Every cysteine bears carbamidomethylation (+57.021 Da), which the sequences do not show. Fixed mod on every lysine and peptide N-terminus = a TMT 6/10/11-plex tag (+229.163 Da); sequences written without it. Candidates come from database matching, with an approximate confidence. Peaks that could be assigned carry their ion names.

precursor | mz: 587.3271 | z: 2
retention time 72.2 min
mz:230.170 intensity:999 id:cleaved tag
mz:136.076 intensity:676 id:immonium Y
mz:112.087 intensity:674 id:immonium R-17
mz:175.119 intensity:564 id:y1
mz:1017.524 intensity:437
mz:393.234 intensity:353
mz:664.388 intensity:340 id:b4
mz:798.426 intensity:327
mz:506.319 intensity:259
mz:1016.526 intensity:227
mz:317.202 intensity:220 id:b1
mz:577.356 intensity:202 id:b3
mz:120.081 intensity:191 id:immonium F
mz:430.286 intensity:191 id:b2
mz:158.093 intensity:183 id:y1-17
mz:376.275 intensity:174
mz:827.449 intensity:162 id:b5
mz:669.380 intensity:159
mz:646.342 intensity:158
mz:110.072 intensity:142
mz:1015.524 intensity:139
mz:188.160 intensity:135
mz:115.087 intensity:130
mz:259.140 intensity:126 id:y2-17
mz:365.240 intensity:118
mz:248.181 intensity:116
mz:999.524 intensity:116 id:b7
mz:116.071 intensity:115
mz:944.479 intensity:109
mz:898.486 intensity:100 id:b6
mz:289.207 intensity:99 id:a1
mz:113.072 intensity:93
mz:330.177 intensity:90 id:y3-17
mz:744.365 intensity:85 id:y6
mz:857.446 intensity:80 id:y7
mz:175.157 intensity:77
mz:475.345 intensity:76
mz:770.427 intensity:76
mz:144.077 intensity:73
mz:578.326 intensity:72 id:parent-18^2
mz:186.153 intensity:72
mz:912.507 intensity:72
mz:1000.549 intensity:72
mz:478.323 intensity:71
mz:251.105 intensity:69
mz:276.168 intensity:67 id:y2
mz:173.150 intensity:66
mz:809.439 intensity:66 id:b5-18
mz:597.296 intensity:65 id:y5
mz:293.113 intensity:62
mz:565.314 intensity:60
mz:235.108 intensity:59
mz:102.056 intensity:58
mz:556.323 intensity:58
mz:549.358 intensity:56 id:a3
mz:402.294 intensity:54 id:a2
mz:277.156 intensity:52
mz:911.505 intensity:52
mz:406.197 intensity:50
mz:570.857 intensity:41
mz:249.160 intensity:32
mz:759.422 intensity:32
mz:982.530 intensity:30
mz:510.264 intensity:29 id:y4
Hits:
#1 SLFSYATR	0.99
Calculated monoisotopic mass: 1172.6393 Da | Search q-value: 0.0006 | Source protein: Pentraxin family member (CRP, A0ABI7XJI2) | Organism: Felis catus

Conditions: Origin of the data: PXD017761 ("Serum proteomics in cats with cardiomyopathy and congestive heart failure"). Organism of origin: Felis catus. Sample details: material: serum. The proteins underwent trypsin digestion. Instrument used: Q Exactive.